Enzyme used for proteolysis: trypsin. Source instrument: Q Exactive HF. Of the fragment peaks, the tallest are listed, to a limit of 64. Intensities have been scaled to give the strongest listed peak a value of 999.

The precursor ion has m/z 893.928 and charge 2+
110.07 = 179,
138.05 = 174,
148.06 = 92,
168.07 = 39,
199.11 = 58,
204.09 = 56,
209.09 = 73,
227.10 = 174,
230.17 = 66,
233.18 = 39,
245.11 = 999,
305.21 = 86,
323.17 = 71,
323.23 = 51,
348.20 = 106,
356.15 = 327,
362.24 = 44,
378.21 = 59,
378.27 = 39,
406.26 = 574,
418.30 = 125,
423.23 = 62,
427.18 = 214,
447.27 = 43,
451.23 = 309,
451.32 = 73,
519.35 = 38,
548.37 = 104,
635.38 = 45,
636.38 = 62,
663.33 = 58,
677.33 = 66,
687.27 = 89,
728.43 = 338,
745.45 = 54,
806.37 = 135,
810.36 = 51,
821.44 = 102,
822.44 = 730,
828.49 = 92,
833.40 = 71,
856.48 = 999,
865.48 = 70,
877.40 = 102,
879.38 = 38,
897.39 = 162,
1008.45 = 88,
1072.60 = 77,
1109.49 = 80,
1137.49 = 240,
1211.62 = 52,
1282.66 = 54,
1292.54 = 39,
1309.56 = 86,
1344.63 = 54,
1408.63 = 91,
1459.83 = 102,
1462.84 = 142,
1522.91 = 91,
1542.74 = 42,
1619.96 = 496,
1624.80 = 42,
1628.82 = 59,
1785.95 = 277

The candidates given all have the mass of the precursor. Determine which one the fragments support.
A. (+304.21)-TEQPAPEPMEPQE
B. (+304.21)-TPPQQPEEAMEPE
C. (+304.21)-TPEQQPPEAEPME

The peptide is (+304.21)-TPPQQPEEAMEPE (B). The matched b and y ions number 2 for A, 8 for B and 4 for C.

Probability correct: 99%
Fragment assignments:
- y1+, 148.06
- y2-H2O+, 227.10
- y2+, 245.11
- whole tag, 305.21
- internal PPQ, 323.17
- y3-H2O+, 356.15
- a1+, 378.27
- b1+, 406.26
- internal PEEA, 427.18
- internal PPQQ, 451.23
- internal PPQQPE, 677.33
- y6-H2O+, 687.27
- b4+, 728.43
- a5+, 828.49
- b5+, 856.48
- b8+, 1211.62
- b9+, 1282.66
- b11+, 1542.74